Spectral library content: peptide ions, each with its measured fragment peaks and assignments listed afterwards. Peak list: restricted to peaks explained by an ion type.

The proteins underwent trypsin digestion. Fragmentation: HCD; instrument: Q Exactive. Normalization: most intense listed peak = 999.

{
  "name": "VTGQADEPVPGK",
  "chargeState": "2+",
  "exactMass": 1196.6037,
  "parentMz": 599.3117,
  "m_z": [84.045, 84.081, 101.071, 129.102, 147.113, 173.128, 201.123, 204.134, 240.134, 287.134, 301.186, 386.205, 497.307, 741.373, 812.417, 997.494],
  "RelativeIntensity": [117, 127, 163, 286, 183, 362, 314, 131, 111, 141, 999, 112, 133, 124, 241, 279],
  "assignment": ["E-H2O immonium", "K-NH3 immonium", "Q immonium", "y1-H2O", "y1", "a2", "b2", "y2", "b3-H2O", "int(TGQ)", "y3", "b4", "y5", "y7", "y8", "y10"]
}
Certainty: very high, 99%